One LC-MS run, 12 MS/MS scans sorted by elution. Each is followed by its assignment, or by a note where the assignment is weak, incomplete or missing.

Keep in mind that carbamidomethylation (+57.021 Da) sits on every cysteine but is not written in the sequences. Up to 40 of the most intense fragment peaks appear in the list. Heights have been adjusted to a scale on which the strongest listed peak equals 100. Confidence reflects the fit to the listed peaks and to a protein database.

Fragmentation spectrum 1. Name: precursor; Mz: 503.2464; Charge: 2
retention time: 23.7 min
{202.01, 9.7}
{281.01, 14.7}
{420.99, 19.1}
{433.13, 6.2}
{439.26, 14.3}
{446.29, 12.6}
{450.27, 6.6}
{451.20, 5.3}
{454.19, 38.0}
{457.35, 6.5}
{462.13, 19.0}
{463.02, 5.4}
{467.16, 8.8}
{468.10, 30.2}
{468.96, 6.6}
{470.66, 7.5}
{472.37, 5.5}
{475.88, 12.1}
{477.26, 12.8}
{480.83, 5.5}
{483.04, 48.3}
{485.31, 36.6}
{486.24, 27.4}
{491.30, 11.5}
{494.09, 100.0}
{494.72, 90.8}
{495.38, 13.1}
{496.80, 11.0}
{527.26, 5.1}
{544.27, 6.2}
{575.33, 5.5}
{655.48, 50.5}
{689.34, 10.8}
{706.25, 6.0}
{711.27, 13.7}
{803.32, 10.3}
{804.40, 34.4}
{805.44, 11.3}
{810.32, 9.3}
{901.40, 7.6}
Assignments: [(202.01, "b2"), (446.29, "y8++"), (462.13, "y4"), (463.02, "y4 isotope"), (494.09, "p-H2O++"), (527.26, "b5-NH3"), (544.27, "b5"), (575.33, "y5"), (689.34, "y6"), (804.40, "y7"), (805.44, "y7 isotope")]
Proposed sequence: NSDNIDLSK
Confidence: confident
Next best: none close
Formula: C40H68N12O18

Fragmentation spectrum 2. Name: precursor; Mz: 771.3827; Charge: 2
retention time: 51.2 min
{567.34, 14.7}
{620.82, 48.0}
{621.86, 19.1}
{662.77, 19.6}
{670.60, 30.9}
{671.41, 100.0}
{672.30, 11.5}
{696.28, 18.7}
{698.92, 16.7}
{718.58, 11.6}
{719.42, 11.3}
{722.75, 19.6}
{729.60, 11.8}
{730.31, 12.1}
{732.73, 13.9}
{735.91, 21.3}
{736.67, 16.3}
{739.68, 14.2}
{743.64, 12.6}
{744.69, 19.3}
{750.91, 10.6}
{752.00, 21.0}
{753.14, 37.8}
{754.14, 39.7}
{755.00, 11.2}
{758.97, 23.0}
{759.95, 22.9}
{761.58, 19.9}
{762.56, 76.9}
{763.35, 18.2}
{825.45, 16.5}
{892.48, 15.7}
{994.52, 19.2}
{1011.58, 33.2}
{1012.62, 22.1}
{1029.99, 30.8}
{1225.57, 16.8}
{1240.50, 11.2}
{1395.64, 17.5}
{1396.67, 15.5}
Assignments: [(567.34, "y5"), (620.82, "y10++"), (671.41, "y11++"), (696.28, "y6"), (762.56, "p-H2O++"), (825.45, "y7"), (994.52, "y8-NH3"), (1011.58, "y8"), (1012.62, "y8 isotope"), (1225.57, "b10"), (1240.50, "y10"), (1395.64, "b12"), (1396.67, "b12 isotope")]
Proposed sequence: SLTNDWEEHLAVK
Confidence: leaning
Next best: SITNDWEEHLAVK [doubtful]

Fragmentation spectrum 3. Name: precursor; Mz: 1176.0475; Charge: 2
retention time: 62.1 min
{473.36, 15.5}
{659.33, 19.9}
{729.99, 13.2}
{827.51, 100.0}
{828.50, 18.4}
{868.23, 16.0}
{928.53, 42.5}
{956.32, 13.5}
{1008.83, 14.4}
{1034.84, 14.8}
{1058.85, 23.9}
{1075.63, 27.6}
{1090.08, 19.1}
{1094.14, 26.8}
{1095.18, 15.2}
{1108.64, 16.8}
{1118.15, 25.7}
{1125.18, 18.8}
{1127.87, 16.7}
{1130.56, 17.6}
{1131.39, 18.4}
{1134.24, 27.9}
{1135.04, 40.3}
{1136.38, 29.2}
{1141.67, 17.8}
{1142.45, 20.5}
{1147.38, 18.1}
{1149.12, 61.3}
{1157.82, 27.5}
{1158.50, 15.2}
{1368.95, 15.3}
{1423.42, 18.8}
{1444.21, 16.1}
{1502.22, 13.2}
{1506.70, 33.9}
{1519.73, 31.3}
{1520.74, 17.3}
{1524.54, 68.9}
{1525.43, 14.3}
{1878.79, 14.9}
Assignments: [(473.36, "y4"), (659.33, "y6"), (827.51, "y8"), (828.50, "y8 isotope"), (928.53, "y9"), (1075.63, "y10"), (1147.38, "b11"), (1423.42, "b13"), (1519.73, "y14"), (1520.74, "y14 isotope"), (1524.54, "b14"), (1525.43, "b14 isotope"), (1878.79, "b18")]
Proposed sequence: SDEAAETQAEDEFTPASVIVNK
Confidence: fairly confident
Next best: none close
Formula: C99H155N25O41

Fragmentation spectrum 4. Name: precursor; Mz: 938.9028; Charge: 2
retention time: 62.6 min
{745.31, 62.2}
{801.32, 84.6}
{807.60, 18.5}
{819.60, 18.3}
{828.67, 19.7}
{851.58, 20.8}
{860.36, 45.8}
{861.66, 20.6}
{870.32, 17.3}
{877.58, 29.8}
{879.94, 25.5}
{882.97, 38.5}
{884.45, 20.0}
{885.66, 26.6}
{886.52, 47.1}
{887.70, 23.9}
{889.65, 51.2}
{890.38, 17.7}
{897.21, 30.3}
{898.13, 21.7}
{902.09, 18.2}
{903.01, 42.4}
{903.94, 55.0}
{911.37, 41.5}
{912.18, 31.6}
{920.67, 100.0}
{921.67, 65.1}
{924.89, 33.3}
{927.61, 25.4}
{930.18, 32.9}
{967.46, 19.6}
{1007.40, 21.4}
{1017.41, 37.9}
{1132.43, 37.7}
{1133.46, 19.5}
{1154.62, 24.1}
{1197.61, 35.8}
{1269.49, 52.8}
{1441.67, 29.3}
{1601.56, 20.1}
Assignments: [(745.31, "y8"), (860.36, "y9"), (870.32, "b7"), (930.18, "p-H2O++"), (1007.40, "y10"), (1017.41, "b8"), (1132.43, "b9"), (1133.46, "b9 isotope"), (1154.62, "y11"), (1269.49, "y12")]
Proposed sequence: GYCQVDFFDPGAAAACK
Confidence: fairly confident
Next best: none close
Formula: C82H117N21O26S2

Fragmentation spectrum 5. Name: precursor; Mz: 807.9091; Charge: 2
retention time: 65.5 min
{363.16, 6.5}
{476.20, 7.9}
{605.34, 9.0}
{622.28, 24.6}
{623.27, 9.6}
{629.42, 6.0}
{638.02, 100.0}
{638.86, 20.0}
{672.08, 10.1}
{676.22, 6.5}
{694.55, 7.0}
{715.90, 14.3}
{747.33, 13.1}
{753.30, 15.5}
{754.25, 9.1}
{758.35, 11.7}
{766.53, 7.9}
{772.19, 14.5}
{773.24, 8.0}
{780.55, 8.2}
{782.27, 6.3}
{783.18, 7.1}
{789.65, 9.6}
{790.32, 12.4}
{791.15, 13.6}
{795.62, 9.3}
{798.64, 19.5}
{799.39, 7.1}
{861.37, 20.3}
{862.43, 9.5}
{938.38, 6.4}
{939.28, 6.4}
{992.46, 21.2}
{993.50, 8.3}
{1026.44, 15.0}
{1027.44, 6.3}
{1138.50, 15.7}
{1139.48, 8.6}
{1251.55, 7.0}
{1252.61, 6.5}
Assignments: [(476.20, "b5"), (629.42, "b7-NH3"), (715.90, "y14++"), (1026.44, "y10"), (1027.44, "y10 isotope")]
Proposed sequence: LAFGSLGDSFSATSVR
Confidence: tentative
Next best: none close

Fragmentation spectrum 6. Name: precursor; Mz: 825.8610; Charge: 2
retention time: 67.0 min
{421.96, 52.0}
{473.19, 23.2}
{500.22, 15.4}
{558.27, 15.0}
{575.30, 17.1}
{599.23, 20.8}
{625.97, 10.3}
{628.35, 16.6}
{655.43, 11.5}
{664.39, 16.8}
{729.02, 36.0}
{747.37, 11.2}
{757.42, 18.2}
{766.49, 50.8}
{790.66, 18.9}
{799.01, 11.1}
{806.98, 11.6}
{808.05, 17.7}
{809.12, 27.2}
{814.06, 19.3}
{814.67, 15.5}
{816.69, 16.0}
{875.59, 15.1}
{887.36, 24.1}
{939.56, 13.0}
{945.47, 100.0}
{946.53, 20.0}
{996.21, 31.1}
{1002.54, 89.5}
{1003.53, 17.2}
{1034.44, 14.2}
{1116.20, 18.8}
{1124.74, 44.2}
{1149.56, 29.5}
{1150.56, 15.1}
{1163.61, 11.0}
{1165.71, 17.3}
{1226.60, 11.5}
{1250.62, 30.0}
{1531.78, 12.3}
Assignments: [(558.27, "y4"), (599.23, "b6-H2O"), (790.66, "y13++"), (816.69, "p-H2O++"), (887.36, "y7"), (1034.44, "y8"), (1163.61, "y9")]
Proposed sequence: AGDDEEFSELYTFK
Confidence: fairly confident
Next best: none close
Formula: C74H103N15O28

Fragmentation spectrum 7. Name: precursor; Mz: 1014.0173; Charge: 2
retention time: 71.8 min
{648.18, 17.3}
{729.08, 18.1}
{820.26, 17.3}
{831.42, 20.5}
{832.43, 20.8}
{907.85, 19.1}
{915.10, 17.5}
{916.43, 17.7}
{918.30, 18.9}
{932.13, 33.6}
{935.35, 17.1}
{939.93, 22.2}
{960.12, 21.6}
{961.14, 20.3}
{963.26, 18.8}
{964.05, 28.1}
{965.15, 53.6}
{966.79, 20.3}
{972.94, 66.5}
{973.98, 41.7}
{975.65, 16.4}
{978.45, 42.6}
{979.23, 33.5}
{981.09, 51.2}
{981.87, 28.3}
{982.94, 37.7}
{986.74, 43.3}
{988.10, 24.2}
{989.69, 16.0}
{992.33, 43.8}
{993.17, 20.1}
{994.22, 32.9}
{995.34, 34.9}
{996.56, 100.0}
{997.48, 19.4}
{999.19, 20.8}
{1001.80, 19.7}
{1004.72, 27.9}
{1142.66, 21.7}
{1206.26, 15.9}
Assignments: [(648.18, "y6"), (831.42, "y8-NH3"), (935.35, "y9"), (992.33, "y10"), (993.17, "y10 isotope")]
Proposed sequence: FLTIISDASSGSSLGSLTDR
Confidence: tentative
Next best: none close

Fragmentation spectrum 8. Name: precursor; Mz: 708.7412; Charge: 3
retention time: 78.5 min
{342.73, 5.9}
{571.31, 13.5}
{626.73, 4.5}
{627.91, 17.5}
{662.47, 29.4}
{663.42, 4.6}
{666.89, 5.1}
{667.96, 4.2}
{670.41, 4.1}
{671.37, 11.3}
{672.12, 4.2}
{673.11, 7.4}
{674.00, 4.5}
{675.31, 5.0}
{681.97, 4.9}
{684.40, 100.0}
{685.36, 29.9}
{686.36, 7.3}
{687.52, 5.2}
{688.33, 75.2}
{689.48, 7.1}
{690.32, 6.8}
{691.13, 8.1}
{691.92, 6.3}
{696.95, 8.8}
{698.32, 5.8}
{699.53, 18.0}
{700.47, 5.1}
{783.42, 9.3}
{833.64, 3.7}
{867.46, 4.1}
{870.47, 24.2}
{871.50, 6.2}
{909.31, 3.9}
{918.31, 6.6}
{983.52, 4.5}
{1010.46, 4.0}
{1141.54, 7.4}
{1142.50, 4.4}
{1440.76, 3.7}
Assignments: [(342.73, "y6++"), (571.31, "b6 or b11++"), (627.91, "b12++"), (662.47, "b13-H2O++"), (671.37, "b13++ or a7"), (684.40, "y6"), (685.36, "y6 isotope"), (699.53, "b7"), (700.47, "b7 isotope"), (783.42, "y7"), (870.47, "y8"), (871.50, "y8 isotope"), (983.52, "y9"), (1010.46, "b10"), (1141.54, "b11"), (1142.50, "b11 isotope"), (1440.76, "b14")]
Proposed sequence: GDVSVLKPTLMISVPAILDR
Confidence: fairly confident
Next best: none close
Formula: C95H166N24O28S

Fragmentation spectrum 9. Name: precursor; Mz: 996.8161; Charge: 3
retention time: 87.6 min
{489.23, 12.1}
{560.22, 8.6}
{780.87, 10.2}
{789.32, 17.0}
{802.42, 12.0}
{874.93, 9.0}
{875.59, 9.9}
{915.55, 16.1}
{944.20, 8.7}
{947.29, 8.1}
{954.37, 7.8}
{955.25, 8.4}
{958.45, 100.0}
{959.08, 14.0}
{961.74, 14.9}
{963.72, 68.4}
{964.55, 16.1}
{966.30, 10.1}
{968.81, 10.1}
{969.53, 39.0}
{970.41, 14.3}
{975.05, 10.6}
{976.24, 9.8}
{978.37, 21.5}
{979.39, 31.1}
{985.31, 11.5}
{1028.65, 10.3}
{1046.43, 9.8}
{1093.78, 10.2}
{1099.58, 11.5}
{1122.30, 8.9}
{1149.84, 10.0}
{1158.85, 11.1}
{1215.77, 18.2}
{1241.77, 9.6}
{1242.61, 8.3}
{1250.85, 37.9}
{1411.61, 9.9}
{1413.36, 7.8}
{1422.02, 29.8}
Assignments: [(489.23, "y4"), (560.22, "y5"), (789.32, "y14++"), (802.42, "y7"), (874.93, "y16++"), (915.55, "y8"), (979.39, "y18-H2O++"), (1028.65, "b20-H2O++ or y9-H2O"), (1046.43, "y9"), (1093.78, "y20++"), (1099.58, "a11"), (1122.30, "y21++"), (1158.85, "b22++"), (1241.77, "b24-H2O++"), (1250.85, "b24++"), (1411.61, "b14"), (1422.02, "b27++")]
Proposed sequence: LMNGDNTGPINIGNPGEFTMLELAENVK
Confidence: fairly confident
Next best: none close
Formula: C128H206N34O44S2

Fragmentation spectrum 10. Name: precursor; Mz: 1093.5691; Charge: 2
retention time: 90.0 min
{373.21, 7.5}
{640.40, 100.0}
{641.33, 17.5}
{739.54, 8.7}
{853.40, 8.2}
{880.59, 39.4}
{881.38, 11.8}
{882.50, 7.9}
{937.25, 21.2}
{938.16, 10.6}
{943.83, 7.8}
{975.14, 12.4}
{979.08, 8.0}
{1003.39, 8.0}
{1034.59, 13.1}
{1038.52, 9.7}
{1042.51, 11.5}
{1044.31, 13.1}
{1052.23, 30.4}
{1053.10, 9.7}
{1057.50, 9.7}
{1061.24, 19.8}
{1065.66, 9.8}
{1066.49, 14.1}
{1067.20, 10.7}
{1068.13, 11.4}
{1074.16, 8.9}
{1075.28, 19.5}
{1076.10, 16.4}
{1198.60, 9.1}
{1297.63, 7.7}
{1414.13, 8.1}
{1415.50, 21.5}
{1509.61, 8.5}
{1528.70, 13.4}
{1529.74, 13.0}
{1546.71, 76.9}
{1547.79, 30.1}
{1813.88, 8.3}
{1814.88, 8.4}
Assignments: [(373.21, "y3"), (640.40, "y6"), (641.33, "y6 isotope"), (739.54, "y7"), (853.40, "y8"), (1066.49, "y10-H2O"), (1198.60, "y11"), (1297.63, "y12"), (1528.70, "b14-H2O"), (1546.71, "b14"), (1547.79, "b14 isotope"), (1813.88, "b17"), (1814.88, "b17 isotope")]
Proposed sequence: ELDLFASLVNCANVPGLPTR
Confidence: fairly confident
Next best: none close
Formula: C96H156N26O30S

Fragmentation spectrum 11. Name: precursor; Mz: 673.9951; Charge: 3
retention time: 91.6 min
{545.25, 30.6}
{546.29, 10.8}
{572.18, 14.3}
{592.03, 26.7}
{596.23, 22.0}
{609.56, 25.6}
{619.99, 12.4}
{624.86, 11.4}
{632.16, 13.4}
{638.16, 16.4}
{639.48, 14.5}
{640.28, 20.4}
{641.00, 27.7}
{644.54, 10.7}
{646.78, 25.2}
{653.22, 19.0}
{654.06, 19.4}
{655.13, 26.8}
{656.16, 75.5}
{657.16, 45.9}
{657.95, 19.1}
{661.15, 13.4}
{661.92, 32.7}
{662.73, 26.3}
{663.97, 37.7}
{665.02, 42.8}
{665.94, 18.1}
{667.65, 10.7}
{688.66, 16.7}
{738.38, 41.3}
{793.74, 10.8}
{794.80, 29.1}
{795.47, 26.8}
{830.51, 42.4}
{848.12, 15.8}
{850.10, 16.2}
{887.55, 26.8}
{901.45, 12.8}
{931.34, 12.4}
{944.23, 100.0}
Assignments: [(545.25, "y5"), (546.29, "y5 isotope"), (632.16, "b7"), (644.54, "y6 or b13-H2O++"), (653.22, "b13++"), (738.38, "b15++"), (794.80, "b16++"), (830.51, "y8 or b17++"), (887.55, "b18++"), (931.34, "y9"), (944.23, "b19++")]
Proposed sequence: DLGGTSTTQEVTDAVIANLD
Confidence: fairly confident
Next best: none close
Formula: C83H138N22O36

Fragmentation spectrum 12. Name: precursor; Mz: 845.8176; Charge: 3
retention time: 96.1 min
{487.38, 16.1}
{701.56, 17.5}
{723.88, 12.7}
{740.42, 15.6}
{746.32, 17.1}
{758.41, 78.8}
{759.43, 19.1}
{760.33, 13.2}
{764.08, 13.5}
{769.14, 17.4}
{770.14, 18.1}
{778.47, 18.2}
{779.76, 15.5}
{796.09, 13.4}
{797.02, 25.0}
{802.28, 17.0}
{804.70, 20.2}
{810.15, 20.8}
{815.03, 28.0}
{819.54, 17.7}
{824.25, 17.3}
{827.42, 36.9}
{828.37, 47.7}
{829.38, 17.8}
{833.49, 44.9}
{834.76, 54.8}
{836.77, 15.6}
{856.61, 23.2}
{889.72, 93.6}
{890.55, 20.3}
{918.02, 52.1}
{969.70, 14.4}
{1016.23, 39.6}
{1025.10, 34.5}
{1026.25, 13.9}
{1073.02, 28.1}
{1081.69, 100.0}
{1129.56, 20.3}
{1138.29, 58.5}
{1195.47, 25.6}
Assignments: [(487.38, "y4"), (701.56, "y6"), (723.88, "b13-H2O++"), (740.42, "y7-H2O"), (758.41, "y7 or y14++"), (889.72, "b16++"), (918.02, "b17++"), (1016.23, "b19-H2O++"), (1025.10, "b19++"), (1081.69, "b20++"), (1138.29, "b21++"), (1195.47, "b22++ or y22-H2O++")]
Proposed sequence: QRPLLIVAEDLESEALGTLILNK
Confidence: fairly confident
Next best: none close
Formula: C113H195N29O36

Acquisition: Proteins were digested with trypsin. The data were collected using CID fragmentation. Fragments were measured at unit resolution, so match them within 0.5 m/z.